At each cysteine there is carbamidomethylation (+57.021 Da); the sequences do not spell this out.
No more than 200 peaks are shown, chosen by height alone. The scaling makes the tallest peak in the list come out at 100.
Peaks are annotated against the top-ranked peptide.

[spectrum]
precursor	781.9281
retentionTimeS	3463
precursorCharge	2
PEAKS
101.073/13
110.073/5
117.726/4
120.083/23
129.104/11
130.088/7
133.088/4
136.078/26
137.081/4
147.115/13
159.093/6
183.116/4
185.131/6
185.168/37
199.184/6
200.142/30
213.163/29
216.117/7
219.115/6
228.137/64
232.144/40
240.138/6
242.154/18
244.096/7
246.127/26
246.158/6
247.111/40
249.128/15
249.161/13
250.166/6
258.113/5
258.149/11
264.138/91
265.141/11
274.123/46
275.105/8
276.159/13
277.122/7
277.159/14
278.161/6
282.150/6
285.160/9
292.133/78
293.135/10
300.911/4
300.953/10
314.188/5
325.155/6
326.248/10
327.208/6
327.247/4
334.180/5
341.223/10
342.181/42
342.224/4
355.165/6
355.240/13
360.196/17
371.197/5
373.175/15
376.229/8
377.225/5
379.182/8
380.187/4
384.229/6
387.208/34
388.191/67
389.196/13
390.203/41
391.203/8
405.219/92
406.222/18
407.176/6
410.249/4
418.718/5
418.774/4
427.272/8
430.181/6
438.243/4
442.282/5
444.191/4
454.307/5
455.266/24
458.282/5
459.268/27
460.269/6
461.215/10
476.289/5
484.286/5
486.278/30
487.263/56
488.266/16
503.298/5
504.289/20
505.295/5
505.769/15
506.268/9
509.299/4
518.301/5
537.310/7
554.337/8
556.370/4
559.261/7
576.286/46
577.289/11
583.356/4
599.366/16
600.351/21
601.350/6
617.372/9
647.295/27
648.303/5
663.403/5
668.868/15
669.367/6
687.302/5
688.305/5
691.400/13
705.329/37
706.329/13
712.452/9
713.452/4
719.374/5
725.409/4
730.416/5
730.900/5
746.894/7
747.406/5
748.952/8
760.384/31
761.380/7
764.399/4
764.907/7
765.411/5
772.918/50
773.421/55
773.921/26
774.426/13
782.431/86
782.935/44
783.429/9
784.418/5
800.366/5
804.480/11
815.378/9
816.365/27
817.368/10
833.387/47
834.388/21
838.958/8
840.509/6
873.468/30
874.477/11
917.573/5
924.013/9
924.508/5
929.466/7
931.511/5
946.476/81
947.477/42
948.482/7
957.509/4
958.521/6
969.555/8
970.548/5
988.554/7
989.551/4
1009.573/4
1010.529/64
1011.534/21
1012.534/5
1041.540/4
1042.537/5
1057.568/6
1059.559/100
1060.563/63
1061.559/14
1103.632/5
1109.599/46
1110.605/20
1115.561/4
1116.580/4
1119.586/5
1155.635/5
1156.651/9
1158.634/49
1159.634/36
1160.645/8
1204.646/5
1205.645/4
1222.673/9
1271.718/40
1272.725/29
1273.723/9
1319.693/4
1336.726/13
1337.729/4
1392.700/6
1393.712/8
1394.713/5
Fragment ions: 1059.56 (y8); 405.22 (b3); 264.14 (a2); 946.48 (y7); 292.13 (b2); 388.19 (b3-NH3); 1060.56 (y8 13C); 487.26 (b4-NH3); 773.42 (parent-H2O²⁺ 13C); 772.92 (parent-H2O²⁺); 1158.63 (y9); 833.39 (y6); 274.12 (b2-H2O); 576.29 (y4); 947.48 (y7 13C); 390.20 (y3); 1271.72 (y10); 705.33 (y5); 1159.63 (y9 13C); 387.21 (b3-H2O); 486.28 (b4-H2O); 1272.73 (y10 13C); 816.37 (y6-NH3); 773.92 (parent-H2O²⁺ 13C2); 136.08 (immonium Y); 834.39 (y6 13C); 600.35 (b5-NH3); 504.29 (b4); 406.22 (b3 13C); 242.15 (LQ internal); 599.37 (b5-H2O); 488.27 (b4-NH3 13C); 373.18 (y3-NH3); 277.16 (YL internal); 1061.56 (y8 13C2); 147.12 (y1); 355.24 (LLQ internal); 706.33 (y5 13C); 249.16 (YL-CO internal); 101.07 (a1); 276.16 (y2); 774.43 (parent-H2O²⁺ 13C3); 389.20 (b3-NH3 13C); 265.14 (a2 13C); 577.29 (y4 13C); 129.10 (y1-H2O); 258.15 (y2-H2O); 293.14 (b2 13C); 326.25 (LVL internal); 817.37 (y6-NH3 13C); 617.37 (b5); 815.38 (y6-H2O); 712.45 (b6-H2O); 1273.72 (y10 13C2); 1160.65 (y9 13C2); 275.11 (b2-NH3); 376.23 (YLV internal); 969.56 (b8-H2O); 391.20 (y3 13C); 559.26 (y4-NH3); 948.48 (y7 13C2); 244.10 (NE internal); 130.09 (y1-NH3); 430.18 (EWN internal); 601.35 (b5-NH3 13C); 840.51 (b7-H2O); 159.09 (immonium W); 278.16 (YL internal 13C); 505.30 (b4 13C); 1042.54 (y8-NH3); 1155.64 (b9-H2O); 258.11 (QE internal); 454.31 (VLLQ internal); 371.20 (LQE internal); 484.29 (LLQE internal); 377.23 (a3); 444.19 (QEW internal); 137.08 (immonium Y 13C); 713.45 (b6-H2O 13C)
Matches:
1. QYLVLLQEWNEK 0.99
Formula: C73H111N17O21
Calculated monoisotopic mass: 1561.8140 Da
Precursor mass error: +17.7 ppm
Intensity explained: 57%
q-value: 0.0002
Protein: Ribosomal RNA small subunit methyltransferase G (rsmG, A0A2R8A419)
Protein's organism: Carnobacterium divergens
Observed mass: 1561.842 Da
Probably co-isolated: VLNGLGIAIVSTSEGVITDKEAR, 3+, precursor 781.45. Ions: 213.16 (b2); 246.16 (y2); 327.21 (b3); 384.23 (b4); 503.30 (y4); 554.34 (b6); 719.37 (y6); 988.55 (y9)

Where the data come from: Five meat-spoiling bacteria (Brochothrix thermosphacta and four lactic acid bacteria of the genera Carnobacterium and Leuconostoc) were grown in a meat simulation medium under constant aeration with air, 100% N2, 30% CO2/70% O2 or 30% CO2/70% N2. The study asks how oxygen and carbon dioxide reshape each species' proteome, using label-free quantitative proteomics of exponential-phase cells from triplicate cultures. Proteins were digested with trypsin. How were the spectra acquired? On Q Exactive HF-X, using HCD.